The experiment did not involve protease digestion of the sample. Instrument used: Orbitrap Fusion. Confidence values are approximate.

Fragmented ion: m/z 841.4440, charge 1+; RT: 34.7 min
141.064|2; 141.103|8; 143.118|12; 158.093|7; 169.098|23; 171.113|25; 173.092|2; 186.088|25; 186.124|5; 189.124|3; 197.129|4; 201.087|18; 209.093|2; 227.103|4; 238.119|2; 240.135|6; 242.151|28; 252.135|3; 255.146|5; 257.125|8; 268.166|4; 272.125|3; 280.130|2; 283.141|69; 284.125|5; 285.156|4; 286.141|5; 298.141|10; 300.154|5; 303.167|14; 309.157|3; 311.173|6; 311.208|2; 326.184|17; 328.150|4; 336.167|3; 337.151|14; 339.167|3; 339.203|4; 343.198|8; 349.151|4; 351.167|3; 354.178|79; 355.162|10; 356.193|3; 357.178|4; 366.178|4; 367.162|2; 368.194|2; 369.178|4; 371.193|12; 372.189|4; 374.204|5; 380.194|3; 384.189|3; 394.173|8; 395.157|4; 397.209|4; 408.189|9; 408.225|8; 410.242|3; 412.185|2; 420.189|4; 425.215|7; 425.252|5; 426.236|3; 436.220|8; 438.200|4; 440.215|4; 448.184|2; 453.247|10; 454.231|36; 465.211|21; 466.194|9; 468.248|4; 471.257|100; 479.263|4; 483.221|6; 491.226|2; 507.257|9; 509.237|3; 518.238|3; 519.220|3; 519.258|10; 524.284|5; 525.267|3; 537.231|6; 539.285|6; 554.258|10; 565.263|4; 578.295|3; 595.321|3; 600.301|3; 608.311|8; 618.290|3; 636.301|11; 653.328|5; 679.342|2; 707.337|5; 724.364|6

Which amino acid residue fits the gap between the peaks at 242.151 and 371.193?
Subtraction gives 129.042, which matches the residue mass of glutamate (E) (129.043).

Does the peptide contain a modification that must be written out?
None to report.

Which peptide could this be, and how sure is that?
AVAEPANAV
Probability: 0.99

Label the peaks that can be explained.
- a2, 143.118
- b2, 171.113
- y2, 189.124
- b3, 242.151
- ANA internal, 257.125
- AEP-H2O internal, 280.130
- PAN internal, 283.141
- y3-H2O, 285.156
- AEP internal, 298.141
- VAE internal, 300.154
- y3, 303.167
- a4, 343.198
- PANA internal, 354.178
- y4-H2O, 356.193
- y4-NH3, 357.178
- AEPA internal, 369.178
- b4, 371.193
- y4, 374.204
- VAEP internal, 397.209
- EPAN internal, 412.185
- y5-NH3, 454.231
- b5, 468.248
- y5, 471.257
- b6, 539.285
- y6, 600.301
- b7-NH3, 636.301
- b7, 653.328
- b8-NH3, 707.337
- b8, 724.364

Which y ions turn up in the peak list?
y2, y3, y4, y5 and y6.